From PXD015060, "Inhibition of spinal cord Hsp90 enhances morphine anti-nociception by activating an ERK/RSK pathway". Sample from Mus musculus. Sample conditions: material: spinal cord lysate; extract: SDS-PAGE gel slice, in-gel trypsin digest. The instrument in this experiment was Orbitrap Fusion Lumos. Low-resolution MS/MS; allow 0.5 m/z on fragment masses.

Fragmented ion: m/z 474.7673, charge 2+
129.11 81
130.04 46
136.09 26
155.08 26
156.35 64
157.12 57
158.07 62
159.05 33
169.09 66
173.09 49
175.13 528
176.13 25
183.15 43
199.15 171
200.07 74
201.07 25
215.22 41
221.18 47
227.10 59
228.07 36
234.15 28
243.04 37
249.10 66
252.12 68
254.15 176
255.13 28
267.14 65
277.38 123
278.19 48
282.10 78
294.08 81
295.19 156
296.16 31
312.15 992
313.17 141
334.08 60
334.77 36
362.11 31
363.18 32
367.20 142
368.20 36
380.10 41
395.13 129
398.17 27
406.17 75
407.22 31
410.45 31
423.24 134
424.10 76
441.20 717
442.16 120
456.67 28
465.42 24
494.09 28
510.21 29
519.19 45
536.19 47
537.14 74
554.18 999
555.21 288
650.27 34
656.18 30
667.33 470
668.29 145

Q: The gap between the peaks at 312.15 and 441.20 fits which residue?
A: The spacing comes out at 129.05. That corresponds to glutamate (E), residue mass 129.04.

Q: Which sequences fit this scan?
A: (-17.03)-QGILLEHR
How sure: high

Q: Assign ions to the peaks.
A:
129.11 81 none
130.04 46 none
136.09 26 none
155.08 26 none
156.35 64 none
157.12 57 none
158.07 62 y1-NH3
159.05 33 none
169.09 66 b2
173.09 49 none
175.13 528 y1
176.13 25 none
183.15 43 none
199.15 171 none
200.07 74 none
201.07 25 none
215.22 41 none
221.18 47 none
227.10 59 none
228.07 36 none
234.15 28 none
243.04 37 none
249.10 66 none
252.12 68 none
254.15 176 a3
255.13 28 none
267.14 65 none
277.38 123 none
278.19 48 none
282.10 78 b3
294.08 81 y2-H2O
295.19 156 y2-NH3
296.16 31 none
312.15 992 y2
313.17 141 none
334.08 60 none
334.77 36 none
362.11 31 none
363.18 32 none
367.20 142 a4
368.20 36 none
380.10 41 none
395.13 129 b4
398.17 27 none
406.17 75 none
407.22 31 none
410.45 31 none
423.24 134 y3-H2O
424.10 76 none
441.20 717 y3
442.16 120 y3 isotope
456.67 28 none
465.42 24 none
494.09 28 none
510.21 29 none
519.19 45 none
536.19 47 none
537.14 74 none
554.18 999 y4
555.21 288 y4 isotope
650.27 34 none
656.18 30 none
667.33 470 y5
668.29 145 y5 isotope

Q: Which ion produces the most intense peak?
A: m/z: 554.18 | Ion: y4 | Description: the last 4 residues (LEHR), charge 1+